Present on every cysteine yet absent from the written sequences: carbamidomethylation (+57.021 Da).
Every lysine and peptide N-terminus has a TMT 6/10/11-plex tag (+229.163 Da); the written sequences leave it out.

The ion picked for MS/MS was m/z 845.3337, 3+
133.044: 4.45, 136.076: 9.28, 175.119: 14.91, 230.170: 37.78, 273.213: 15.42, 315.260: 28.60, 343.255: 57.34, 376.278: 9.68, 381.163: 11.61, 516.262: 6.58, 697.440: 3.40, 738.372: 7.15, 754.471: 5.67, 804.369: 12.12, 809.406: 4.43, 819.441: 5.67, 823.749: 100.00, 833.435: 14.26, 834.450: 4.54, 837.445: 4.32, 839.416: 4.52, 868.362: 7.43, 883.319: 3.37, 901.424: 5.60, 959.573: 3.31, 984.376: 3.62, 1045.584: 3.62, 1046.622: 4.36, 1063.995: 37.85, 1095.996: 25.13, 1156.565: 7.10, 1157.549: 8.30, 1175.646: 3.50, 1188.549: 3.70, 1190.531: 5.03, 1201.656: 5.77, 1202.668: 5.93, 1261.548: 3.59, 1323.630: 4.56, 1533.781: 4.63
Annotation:
* 175.119 = y1 +R
* 883.319 = y7
* 984.376 = y8 +T
* 738.372 = b4
* 901.424 = b5 +Y
* 1261.548 = b8 +CEA
* 133.044 = imm C(cam)
* 136.076 = imm Y
* 230.170 = tag ion
Best hit: TMEFYCEACETAMCGECR (90%)
Mods: only the fixed ones; Molecular formula: C98[13C]4H157N26[15N]O36S6; Precursor error: +3.1 ppm; Matched intensity: 18%; Bond coverage: 6 of 17; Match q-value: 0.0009; From protein: Tripartite motif-containing protein 3 (Trim3, O70277); Measured neutral mass: 2532.979 Da

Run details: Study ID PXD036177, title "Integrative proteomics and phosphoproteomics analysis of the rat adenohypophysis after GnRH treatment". The sample was sourced from Rattus norvegicus. Conditions of this sample: material: adenohypophysis; multiplexed conditions: negative control and GnRH (gonadorelin) treated. Digestion protease: trypsin. Fragment spectra were generated by HCD and measured on Q Exactive HF.